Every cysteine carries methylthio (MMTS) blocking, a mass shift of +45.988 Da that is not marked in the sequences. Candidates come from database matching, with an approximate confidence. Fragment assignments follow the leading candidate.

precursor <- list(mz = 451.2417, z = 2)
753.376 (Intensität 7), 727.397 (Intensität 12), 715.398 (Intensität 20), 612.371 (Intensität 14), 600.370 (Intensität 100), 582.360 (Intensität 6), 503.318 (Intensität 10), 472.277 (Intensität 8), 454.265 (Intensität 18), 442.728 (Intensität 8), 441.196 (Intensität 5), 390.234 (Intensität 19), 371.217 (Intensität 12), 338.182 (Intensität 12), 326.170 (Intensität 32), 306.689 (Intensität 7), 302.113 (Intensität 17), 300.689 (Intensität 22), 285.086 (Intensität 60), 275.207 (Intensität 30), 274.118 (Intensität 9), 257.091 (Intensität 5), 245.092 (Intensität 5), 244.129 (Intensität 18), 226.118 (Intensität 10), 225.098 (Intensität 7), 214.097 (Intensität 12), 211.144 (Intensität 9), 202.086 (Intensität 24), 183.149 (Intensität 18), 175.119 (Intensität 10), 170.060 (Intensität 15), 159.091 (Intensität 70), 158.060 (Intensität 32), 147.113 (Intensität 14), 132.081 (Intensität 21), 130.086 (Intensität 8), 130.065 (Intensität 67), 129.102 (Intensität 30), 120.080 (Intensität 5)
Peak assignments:
y1 147.113
y2 275.207
y3 390.234
y4 503.318
y5 600.370
y5²⁺ 300.689
y6 715.398
b2 302.113
y1-H2O 129.102
y1-NH3 130.086
y5-H2O 582.360
a2 274.118
prec-NH3²⁺ 442.728
PI-CO internal 183.149
PI internal 211.144
DK internal 244.129
DPI internal 326.170
DPID internal 441.196
PIDK internal 454.265
imm W 159.091
Possible identities:
- WDPIDKK, almost certain
PTMs: none; Chemical formula: C42H64N10O12; Calculated monoisotopic mass: 900.4705 Da; Error: -1.9 ppm; Explained intensity: 57%; Cleavages seen: 6 of 6; Source protein: Ribonuclease (AXG93_1027s1120, A0A176W327); Location: 943-949; Protein's organism: Marchantia polymorpha; Observed mass: 900.469 Da

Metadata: The biological source of the sample is Marchantia polymorpha. Proteolytic enzyme: trypsin. Spectra from Orbitrap Exploris 480, fragmentation method HCD.